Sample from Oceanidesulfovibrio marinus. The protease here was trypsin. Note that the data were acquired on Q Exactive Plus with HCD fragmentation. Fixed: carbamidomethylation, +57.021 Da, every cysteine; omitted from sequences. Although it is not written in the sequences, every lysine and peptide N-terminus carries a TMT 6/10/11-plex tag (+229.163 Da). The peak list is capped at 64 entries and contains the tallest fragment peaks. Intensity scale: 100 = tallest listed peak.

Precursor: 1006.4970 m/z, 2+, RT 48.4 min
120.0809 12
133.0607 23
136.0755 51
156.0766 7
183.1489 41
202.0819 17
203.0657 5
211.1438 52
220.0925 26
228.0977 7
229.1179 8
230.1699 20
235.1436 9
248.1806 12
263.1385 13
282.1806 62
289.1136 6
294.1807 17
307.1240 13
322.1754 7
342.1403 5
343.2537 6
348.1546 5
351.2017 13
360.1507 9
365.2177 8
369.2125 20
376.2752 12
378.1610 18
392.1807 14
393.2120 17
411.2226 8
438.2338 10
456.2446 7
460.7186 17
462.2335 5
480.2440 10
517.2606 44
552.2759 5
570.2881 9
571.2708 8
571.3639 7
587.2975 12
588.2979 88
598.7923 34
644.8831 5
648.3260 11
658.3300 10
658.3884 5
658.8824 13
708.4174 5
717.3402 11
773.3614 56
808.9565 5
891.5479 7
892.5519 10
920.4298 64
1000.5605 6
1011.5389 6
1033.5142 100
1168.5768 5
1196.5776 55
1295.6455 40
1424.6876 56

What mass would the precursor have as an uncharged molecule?
M = (m/z − 1.00728) × 2 = 2010.979 Da.

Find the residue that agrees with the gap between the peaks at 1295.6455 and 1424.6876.
Measured gap 129.0421 versus residue mass 129.0426: a match to glutamate (E).

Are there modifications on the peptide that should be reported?
Nope.

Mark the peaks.
120.0809  imm(F)
133.0607  y1
136.0755  imm(Y)
183.1489  PL-CO internal
202.0819  y2-H2O
203.0657  y2-NH3
211.1438  PL internal
220.0925  y2
229.1179  VE internal
230.1699  cleaved tag
235.1436  YV-CO internal
263.1385  YV internal
282.1806  PLA internal
289.1136  y3-H2O
307.1240  y3
360.1507  y4-H2O
369.2125  PLAS internal
378.1610  y4
392.1807  YVE internal
411.2226  EPLA internal
456.2446  PLASS internal
570.2881  y6-H2O
571.2708  y6-NH3
587.2975  b3
588.2979  y6
658.3300  b4
717.3402  y7
773.3614  b5
920.4298  b6
1033.5142  b7
1168.5768  a8
1196.5776  b8
1295.6455  b9
1424.6876  b10

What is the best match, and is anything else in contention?
NNEADFIYVEPLASSN (0.99)

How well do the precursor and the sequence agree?
theoretical_mz=1006.4941; error=+2.8 ppm.

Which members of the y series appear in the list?
y1, y2, y3, y4, y6 and y7.